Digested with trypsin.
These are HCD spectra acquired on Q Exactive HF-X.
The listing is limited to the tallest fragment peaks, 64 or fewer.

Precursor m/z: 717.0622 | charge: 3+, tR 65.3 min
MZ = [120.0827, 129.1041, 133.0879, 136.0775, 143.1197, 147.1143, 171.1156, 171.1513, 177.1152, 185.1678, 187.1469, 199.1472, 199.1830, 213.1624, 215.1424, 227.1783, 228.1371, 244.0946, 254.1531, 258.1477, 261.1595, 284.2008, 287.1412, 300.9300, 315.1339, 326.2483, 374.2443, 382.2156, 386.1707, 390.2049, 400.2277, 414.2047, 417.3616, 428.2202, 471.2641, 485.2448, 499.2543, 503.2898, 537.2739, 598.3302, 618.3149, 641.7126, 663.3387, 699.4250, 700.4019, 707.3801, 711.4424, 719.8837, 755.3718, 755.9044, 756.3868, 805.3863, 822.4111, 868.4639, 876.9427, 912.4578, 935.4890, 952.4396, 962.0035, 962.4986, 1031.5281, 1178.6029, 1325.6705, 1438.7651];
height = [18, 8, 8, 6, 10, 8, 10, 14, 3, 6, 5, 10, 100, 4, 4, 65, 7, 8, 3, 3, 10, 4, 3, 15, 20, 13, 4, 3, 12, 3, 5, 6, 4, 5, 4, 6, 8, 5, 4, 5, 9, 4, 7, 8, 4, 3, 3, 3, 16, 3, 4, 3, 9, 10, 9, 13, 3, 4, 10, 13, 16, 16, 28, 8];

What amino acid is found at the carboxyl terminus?
It is lysine (K).

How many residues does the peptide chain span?
19 amino acid residues.

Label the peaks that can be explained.
y1 (147.1143); y2 (261.1595); y3 (374.2443); y4 (503.2898); y5 (618.3149); y6 (755.3718); y7 (868.4639); y8 (1031.5281); y9 (1178.6029); y10 (1325.6705); y10²⁺ (663.3387); y11 (1438.7651); y11²⁺ (719.8837); y15²⁺ (876.9427); y16²⁺ (912.4578); y17²⁺ (962.0035); b2 (227.1783); b3 (326.2483); y1-H2O (129.1041); a2 (199.1830); internal VA-CO (143.1197); internal VA (171.1156); internal IV-CO (185.1678); internal IV (213.1624); internal LN (228.1371); internal GAD (244.0946); internal IVA (284.2008); internal AGAD (315.1339); immonium F (120.0827); immonium Y (136.0775); y17²⁺ isotope (962.4986)

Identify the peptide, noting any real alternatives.
LIVAGADAIFFYLHDELNK (prob. 0.99)

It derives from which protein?
IMP dehydrogenase (KII88_04455, A0AB35FZQ5, Leuconostoc gelidum), residues 126 to 144; number of other genes with the same peptide: 2.

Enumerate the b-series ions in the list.
b2 and b3.

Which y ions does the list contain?
y1, y2, y3, y4, y5, y6, y7, y8, y9, y10, y11, y15, y16 and y17.